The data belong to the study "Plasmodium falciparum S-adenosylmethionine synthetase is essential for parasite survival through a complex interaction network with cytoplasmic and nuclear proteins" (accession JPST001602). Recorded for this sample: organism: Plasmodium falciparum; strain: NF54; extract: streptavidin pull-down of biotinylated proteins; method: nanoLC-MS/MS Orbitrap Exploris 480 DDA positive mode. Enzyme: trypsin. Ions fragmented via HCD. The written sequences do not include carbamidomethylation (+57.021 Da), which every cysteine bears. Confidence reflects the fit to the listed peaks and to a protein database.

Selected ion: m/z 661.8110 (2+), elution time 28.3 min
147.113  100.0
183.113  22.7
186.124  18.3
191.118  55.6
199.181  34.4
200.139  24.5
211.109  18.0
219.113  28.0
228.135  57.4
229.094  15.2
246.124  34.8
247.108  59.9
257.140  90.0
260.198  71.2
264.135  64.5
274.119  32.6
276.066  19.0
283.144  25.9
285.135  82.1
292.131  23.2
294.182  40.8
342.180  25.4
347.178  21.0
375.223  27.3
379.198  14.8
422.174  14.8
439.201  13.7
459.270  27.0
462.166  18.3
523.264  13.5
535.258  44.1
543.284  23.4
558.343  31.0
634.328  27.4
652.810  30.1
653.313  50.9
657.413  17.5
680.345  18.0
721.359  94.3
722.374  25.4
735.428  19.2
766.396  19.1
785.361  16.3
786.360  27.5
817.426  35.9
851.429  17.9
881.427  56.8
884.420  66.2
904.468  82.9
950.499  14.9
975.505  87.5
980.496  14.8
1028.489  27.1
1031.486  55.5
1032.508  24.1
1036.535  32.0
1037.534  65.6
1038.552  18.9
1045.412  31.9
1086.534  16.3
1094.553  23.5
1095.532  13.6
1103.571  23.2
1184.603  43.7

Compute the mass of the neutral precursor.
The m/z less the proton mass (1.00728), all multiplied by 2, is 1321.607 Da.

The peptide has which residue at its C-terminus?
The residue is lysine (K).

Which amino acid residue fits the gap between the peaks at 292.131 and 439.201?
The spacing of 147.070 matches phenylalanine (F), whose residue mass is 147.068.

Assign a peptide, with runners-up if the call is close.
QYFYSVCDIK (very strong, 99%)

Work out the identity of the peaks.
147.11 y1
260.20 y2
264.14 a2
274.12 b2-H2O
292.13 b2
375.22 y3
422.17 b3-NH3
439.20 b3
462.17 int. SVCD
535.26 y4
634.33 y5
652.81 p-H2O++
721.36 y6
884.42 y7
1031.49 y8
1045.41 b8-H2O